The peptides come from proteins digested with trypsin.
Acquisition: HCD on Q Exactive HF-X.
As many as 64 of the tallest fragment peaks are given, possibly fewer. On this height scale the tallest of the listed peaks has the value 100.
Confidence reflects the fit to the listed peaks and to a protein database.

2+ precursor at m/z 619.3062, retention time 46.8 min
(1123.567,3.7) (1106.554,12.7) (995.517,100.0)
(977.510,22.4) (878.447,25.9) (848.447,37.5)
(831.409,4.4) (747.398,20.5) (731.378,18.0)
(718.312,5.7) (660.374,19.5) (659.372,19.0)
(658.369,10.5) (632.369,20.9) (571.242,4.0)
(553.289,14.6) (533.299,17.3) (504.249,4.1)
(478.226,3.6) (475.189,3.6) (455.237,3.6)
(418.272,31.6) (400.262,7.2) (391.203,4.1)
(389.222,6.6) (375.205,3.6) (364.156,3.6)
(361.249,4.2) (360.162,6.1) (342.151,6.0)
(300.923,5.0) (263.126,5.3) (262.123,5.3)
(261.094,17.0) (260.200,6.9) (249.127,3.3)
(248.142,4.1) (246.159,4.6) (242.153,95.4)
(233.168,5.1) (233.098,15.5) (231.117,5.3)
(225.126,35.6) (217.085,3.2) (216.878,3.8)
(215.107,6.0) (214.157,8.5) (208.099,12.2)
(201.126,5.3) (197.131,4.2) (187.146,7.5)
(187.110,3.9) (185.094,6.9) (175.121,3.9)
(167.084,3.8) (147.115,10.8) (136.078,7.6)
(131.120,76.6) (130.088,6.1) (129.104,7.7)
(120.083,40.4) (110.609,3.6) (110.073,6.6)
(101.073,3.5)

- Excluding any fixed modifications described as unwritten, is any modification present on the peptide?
  Nope.

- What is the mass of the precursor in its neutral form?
  That works out to 1236.598 Da: (m/z − 1.00728) × 2.

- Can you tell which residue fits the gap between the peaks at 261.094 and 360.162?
  Peak-to-peak difference 99.068; matches valine (V), residue mass 99.068.

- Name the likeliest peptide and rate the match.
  {"EMVFLNEEAR": 0.98}

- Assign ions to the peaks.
  120.08 (imm F); 175.12 (y_1); 233.10 (a_2); 246.16 (y_2); 261.09 (b_2); 342.15 (b_3-H2O); 360.16 (b_3); 375.21 (y_3); 504.25 (y_4); 731.38 (y_6); 878.45 (y_7); 977.51 (y_8)

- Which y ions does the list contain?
  y1, y2, y3, y4, y6, y7 and y8.